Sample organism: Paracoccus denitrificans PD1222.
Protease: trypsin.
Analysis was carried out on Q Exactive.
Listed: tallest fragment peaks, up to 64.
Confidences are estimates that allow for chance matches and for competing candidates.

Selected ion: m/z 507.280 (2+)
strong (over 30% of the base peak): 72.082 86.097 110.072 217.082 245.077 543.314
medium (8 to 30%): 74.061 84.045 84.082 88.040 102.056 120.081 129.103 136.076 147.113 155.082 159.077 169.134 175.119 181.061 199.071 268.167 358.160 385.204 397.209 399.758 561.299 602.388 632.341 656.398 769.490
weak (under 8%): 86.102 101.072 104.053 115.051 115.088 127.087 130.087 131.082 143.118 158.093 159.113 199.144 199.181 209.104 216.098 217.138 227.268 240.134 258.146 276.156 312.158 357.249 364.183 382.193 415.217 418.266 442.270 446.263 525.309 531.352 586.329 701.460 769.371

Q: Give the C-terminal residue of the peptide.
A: K, that is, lysine.

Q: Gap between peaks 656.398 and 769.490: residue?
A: The observed gap, 113.092, agrees with the residue mass of leucine or isoleucine (L/I), 113.084.

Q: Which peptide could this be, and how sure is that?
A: DELLPGLEK
Certainty: almost certain

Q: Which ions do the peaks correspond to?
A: Imm-E-H2O = 84.045; Imm-K-NH3 = 84.082; Imm-L/I = 86.097; a1+ = 88.040; Imm-E = 102.056; internal PG-CO = 127.087; y1-H2O+ = 129.103; y1-NH3+ = 130.087; y1+ = 147.113; internal PG = 155.082; a2+ = 217.082; b2+ = 245.077; y2-H2O+ = 258.146; internal LPG = 268.167; y2+ = 276.156; b3+ = 358.160; internal PGLE = 397.209; y4+ = 446.263; y5-H2O+ = 525.309; y5+ = 543.314; y6+ = 656.398; y7+ = 769.490

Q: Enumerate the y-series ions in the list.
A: y1, y2, y4, y5, y6 and y7.

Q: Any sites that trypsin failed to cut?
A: It has none.

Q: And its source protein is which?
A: Fumarate hydratase class II (fumC, A1B3A9), residues 159 to 167.

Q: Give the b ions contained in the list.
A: b2 and b3.